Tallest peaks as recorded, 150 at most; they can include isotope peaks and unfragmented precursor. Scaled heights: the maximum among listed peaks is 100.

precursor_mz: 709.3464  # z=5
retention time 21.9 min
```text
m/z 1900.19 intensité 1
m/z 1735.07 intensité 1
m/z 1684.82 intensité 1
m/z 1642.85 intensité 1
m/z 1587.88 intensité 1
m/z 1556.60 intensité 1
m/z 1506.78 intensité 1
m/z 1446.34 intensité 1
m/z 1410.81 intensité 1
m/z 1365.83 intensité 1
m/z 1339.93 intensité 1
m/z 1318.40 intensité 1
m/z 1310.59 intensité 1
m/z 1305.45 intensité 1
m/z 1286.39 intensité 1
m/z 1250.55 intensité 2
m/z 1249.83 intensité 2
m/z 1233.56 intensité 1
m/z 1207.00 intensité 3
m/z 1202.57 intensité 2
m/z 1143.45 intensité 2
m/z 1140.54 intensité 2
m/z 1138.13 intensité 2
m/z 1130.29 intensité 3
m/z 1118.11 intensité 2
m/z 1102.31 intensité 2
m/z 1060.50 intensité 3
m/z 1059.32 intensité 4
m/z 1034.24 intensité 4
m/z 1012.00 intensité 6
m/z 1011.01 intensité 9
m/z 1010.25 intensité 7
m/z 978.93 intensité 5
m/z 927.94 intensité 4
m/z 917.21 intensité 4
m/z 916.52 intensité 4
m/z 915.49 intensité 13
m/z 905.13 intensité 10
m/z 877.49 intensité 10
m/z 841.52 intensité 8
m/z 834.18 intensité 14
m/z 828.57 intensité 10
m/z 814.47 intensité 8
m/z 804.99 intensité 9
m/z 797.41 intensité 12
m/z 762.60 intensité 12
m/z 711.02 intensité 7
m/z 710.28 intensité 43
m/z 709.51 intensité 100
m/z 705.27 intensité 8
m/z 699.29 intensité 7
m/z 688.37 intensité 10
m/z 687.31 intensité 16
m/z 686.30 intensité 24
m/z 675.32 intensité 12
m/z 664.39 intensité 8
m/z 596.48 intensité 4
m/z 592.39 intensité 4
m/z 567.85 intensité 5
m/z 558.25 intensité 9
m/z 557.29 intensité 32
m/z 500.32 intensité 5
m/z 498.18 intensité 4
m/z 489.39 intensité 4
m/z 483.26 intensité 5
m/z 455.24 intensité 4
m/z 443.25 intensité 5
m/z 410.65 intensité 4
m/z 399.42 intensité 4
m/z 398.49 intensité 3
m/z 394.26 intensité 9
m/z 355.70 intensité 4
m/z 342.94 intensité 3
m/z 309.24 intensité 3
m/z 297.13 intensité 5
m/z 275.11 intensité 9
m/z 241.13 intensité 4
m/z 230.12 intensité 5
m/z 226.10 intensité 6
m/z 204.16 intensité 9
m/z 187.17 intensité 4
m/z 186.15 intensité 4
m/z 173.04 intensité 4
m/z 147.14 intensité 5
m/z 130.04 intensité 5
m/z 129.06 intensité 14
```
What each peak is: 147.14: y1, 204.16: y2, 275.11: y3, 443.25: y5, 500.32: y6, 557.29: y7, 686.30: y8, 814.47: y9, 915.49: y10, 664.39: y20^3, 905.13: y26^3, 129.06: b2, 226.10: b3, 297.13: b4, 483.26: b5, 841.52: b15^2, 1059.32: b19^2, 1143.45: b21^2, 1207.00: b22^2, 1250.55: b23^2, 834.18: b23^3, 1034.24: b29^3, 186.15: y2-H2O, 797.41: y9-NH3, 455.24: a5, 762.60: y16^2 or b21^3, 558.25: y7 M+1, 916.52: y10 M+1
Leading candidate: AGPAWM(ox)VTRNEGHEEKPLPPAQSQTQEGGPAAGK (0.99)
Modifications: oxidation on M6
Explained intensity: 39%
Bonds covered: 20 of 33
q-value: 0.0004

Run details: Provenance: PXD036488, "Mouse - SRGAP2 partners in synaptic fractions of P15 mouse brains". Taxon: Mus musculus. Recorded for this sample: strain: Swiss; material: brain synaptic membrane fraction; time: postnatal day 15; extract: co-immunoprecipitation, on-bead tryptic digest. Digestion protease: trypsin. Recorded with HCD fragmentation (instrument: Orbitrap Fusion). Fragments were measured at unit resolution, so match them within 0.5 m/z.